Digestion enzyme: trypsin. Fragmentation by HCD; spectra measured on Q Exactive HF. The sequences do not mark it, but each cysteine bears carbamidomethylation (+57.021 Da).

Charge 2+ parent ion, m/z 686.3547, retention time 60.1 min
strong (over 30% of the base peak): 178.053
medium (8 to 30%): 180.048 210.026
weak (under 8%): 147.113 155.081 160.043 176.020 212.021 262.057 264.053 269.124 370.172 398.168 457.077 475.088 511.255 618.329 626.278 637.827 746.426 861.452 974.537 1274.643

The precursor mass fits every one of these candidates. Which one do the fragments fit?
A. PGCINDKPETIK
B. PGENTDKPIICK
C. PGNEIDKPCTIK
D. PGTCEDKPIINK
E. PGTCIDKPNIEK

It is C, PGNEIDKPCTIK. Counting the matched b and y ions gives 4 for A, 6 for B, 12 for C, 4 for D and 4 for E.

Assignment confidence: confident
Matched peaks: {"147.113": "y1", "155.081": "b2", "269.124": "b3", "370.172": "a4", "398.168": "b4", "511.255": "b5", "618.329": "y5", "626.278": "b6", "637.827": "y11++", "746.426": "y6", "861.452": "y7", "974.537": "y8", "1274.643": "y11"}